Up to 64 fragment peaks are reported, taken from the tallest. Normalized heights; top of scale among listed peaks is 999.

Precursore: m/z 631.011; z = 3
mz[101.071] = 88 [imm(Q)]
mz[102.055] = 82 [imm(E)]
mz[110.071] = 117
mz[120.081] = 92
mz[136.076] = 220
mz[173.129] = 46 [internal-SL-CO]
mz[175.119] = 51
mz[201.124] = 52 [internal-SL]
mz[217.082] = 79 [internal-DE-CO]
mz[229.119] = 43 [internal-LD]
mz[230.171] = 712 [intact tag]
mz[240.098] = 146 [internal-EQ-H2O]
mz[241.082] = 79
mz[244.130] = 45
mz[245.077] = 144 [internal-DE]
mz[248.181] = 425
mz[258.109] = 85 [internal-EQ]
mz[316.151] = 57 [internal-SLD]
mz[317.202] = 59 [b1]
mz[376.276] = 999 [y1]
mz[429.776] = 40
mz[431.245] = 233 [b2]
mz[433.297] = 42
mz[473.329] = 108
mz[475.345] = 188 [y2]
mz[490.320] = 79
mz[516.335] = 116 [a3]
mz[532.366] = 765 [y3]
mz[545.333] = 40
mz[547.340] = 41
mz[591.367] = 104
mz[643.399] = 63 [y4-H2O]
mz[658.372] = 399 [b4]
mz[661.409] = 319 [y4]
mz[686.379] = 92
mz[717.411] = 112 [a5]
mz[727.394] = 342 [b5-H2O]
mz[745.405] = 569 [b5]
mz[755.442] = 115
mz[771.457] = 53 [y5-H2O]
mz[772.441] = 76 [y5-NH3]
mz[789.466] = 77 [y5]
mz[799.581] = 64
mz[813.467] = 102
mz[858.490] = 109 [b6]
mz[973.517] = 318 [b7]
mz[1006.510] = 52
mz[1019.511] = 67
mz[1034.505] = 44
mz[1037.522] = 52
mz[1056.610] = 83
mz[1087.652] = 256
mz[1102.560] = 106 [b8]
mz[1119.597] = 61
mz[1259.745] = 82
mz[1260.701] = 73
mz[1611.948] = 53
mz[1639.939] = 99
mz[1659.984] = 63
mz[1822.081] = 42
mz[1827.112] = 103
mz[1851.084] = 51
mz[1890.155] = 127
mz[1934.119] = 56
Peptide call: [TMT6plex]-SNLNSLDEQEGVK[TMT6plex]
Assignment confidence: high
Other contenders: nothing close
Calculated monoisotopic mass: 1890.0100 Da | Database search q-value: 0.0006 | Measured neutral mass: 1890.011 Da

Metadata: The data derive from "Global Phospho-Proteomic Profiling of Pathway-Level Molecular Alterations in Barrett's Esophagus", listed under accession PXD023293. Origin (species): Homo sapiens. Conditions of this sample: material: esophageal biopsy; multiplexed: Barrett's esophagus, paired adjacent normal and non-Barrett's control biopsies. The proteins had been digested by trypsin. Acquisition instrument: Q Exactive HF-X. Fragment peaks have been charge-reduced to 1+ wherever their charge could be determined.